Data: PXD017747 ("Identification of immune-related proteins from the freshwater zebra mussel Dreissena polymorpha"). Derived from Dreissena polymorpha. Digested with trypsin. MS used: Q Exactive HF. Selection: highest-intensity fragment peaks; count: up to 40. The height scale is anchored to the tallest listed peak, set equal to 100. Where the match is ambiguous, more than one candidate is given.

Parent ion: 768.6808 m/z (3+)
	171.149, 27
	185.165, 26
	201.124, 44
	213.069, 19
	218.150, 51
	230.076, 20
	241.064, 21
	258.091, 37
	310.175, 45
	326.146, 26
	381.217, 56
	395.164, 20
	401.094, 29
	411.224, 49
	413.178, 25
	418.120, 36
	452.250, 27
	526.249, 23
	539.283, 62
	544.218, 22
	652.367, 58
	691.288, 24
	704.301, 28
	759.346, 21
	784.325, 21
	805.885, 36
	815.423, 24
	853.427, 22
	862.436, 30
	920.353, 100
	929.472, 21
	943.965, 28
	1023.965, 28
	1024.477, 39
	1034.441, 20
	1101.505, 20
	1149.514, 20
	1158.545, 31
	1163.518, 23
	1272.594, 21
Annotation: 258.091 -> b2+, 310.175 -> y2+, 411.224 -> y3+, 418.120 -> b3+, 526.249 -> y4+, 805.885 -> y14++, 853.427 -> y7+, 862.436 -> y15++, 943.965 -> y16++, 1023.965 -> y17++
Proposed peptides:
  C[+57.0215]PC[+57.0215]YLGSRDDVQDVIDTYK, probability 90%
Calculated mass: 2303.0198 Da | Precursor error: +0.3 ppm | Cleavages seen: 8 of 18 | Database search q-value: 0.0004 | Measured neutral mass: 2303.021 Da | Residues the ladder does not order: C1-P2, G6-Q12, D13-I15, Y18-K19
Probable co-eluting peptide: TSHSMFGGDLNGGDNYLSAYAK (3+), giving 218.150 -> y2+, 326.146 -> b3+, 413.178 -> b4+, 452.250 -> y4+, 539.283 -> y5+, 544.218 -> b5+, 652.367 -> y6+, 691.288 -> b6+, 815.423 -> y7+, 920.353 -> b9+, 929.472 -> y8+, 1158.545 -> y11+